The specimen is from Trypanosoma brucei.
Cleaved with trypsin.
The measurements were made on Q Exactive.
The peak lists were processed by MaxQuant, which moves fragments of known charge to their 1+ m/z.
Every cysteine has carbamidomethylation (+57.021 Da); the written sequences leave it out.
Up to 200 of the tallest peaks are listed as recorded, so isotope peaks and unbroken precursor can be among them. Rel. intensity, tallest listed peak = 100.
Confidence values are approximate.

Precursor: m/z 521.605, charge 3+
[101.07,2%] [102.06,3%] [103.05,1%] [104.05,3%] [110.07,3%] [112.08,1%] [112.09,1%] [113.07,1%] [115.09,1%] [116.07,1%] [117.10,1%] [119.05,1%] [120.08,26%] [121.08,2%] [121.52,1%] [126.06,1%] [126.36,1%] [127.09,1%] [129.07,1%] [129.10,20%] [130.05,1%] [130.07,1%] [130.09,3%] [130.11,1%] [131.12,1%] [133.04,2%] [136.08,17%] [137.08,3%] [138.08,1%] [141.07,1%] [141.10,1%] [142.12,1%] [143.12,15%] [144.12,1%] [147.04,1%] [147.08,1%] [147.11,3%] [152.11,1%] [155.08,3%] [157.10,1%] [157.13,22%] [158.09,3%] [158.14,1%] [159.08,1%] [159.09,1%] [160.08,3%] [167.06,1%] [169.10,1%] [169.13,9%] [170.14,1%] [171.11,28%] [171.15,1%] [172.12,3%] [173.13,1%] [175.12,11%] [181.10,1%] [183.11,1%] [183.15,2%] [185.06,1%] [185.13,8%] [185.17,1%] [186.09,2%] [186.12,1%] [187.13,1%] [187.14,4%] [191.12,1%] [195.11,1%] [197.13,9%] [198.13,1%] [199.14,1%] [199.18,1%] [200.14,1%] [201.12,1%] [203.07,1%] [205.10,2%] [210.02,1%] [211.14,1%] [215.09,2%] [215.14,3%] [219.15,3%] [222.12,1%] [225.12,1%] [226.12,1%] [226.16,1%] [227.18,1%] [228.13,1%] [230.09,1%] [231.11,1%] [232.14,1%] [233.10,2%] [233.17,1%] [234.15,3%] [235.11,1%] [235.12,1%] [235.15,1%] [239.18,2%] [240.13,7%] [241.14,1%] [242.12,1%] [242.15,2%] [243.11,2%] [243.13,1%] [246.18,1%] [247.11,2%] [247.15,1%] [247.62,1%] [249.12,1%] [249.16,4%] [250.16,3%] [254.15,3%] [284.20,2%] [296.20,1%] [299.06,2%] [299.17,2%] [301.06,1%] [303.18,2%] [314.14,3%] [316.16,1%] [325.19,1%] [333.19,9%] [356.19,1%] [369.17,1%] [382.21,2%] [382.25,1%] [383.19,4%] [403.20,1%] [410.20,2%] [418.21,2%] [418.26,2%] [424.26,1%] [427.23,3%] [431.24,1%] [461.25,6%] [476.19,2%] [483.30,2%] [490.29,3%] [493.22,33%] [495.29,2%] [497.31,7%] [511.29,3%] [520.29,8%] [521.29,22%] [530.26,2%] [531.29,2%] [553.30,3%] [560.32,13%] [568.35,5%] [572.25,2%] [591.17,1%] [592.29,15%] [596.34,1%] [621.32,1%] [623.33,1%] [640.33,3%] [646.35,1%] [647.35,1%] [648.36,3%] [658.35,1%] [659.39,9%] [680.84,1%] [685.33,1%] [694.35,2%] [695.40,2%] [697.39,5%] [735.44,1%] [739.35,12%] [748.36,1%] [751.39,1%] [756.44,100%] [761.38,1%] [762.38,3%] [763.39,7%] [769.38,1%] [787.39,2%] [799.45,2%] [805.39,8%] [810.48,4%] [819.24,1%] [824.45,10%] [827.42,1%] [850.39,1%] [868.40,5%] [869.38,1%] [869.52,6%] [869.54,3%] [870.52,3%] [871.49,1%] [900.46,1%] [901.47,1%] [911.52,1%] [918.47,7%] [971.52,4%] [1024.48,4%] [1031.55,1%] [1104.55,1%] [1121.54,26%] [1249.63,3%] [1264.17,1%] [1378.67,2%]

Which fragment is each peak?
102.06 -> immonium E | 112.09 -> immonium R-NH3 | 120.08 -> immonium F | 121.08 -> immonium F isotope | 133.04 -> immonium C(cam) | 157.13 -> a2+ | 158.09 -> y1-NH3+ | 158.14 -> a2+ isotope | 175.12 -> y1+ | 185.13 -> b2+ | 247.11 -> y4++ | 247.62 -> y4++ isotope | 254.15 -> PGV internal | 316.16 -> y3-NH3+ | 333.19 -> y3+ | 382.25 -> KPGV internal | 383.19 -> PGVE internal | 424.26 -> b4-H2O+ | 476.19 -> y4-NH3+ | 493.22 -> y4+ | 530.26 -> PGVEF internal | 592.29 -> y5+ | 596.34 -> b6+ | 680.84 -> y12-H2O++ | 695.40 -> b7+ | 739.35 -> y6+ | 824.45 -> b8+ | 850.39 -> y7-H2O+ | 868.40 -> y7+ | 971.52 -> b9+ | 1024.48 -> y9+ | 1121.54 -> y10+ | 1249.63 -> y11+ | 1378.67 -> y12+

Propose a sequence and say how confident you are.
#1 ALEKPGVEFVCGTR, probability 0.99

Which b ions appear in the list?
b2, b6, b7, b8 and b9.

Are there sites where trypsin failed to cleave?
No missed sites.

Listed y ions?
y1, y3, y4, y5, y6, y7, y9, y10, y11 and y12.

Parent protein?
Dolichol-phosphate mannosyltransferase subunit 1 (Tb10.70.2610, Q38BE0), residues 113 to 126.